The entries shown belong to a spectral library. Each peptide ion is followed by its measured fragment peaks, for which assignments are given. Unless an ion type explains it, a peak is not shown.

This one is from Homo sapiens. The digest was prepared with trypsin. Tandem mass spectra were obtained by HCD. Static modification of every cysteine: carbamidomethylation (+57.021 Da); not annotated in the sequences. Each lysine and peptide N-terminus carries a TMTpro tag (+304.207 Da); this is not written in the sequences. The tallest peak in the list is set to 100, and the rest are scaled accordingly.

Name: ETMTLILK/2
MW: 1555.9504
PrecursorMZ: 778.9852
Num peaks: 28
215.139 3 TL internal
305.215 28 tag ion
334.142 3 TMT internal
406.263 10 a1
434.258 37 b1
447.225 4 TMTL internal
451.321 100 y1
507.308 4 a2
517.294 3 b2-H2O
535.305 26 b2
564.405 55 y2
666.346 31 b3
677.488 30 y3
739.396 9 a4
749.384 14 b4-H2O
767.393 55 b4
769.973 5 prec-H2O^2+
790.572 15 y4
852.483 15 a5
862.466 22 b5-H2O
880.477 82 b5
891.619 15 y5
965.565 9 a6
975.544 5 b6-H2O
993.561 69 b6
1022.660 7 y6
1106.644 21 b7
1123.704 11 y7
Probability: 0.99

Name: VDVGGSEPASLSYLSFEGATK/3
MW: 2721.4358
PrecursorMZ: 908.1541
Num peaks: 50
120.081 11 imm. F
136.076 26 imm. Y
141.102 5 PA-CO internal
169.097 10 PA internal
173.129 2 SL-CO internal
201.124 3 SL internal
207.113 4 SF-CO internal
223.108 4 SY-CO internal
235.108 3 SF internal
238.119 19 PAS-H2O internal
251.103 4 SY internal
256.129 12 PAS internal
277.118 2 FE internal
305.216 7 tag ion
346.176 3 LSY-H2O internal
364.186 2 LSY internal
376.291 2 a1
404.285 8 b1
451.322 27 y1
456.246 4 PASLS internal
519.312 11 b2
552.370 26 y2
618.380 12 b3
623.407 9 y3
662.418 4 y4-H2O
675.404 6 b4
680.428 35 y4
732.425 9 b5
791.464 6 y5-H2O
795.433 11 y12-NH3^2+
801.445 6 b6-H2O
809.473 16 y5
819.456 13 b6
920.505 8 a7
930.488 12 b7-H2O
938.533 2 y6-H2O
948.498 100 b7
956.540 9 y6
1025.560 3 y7-H2O
1043.572 13 y7
1045.559 2 b8
1088.594 2 a9
1116.587 11 b9
1156.657 4 y8
1185.608 10 b10-H2O
1203.620 7 b10
1298.692 3 b11-H2O
1316.701 4 b11
1385.725 7 b12-H2O
1403.743 3 b12
Probability: 0.99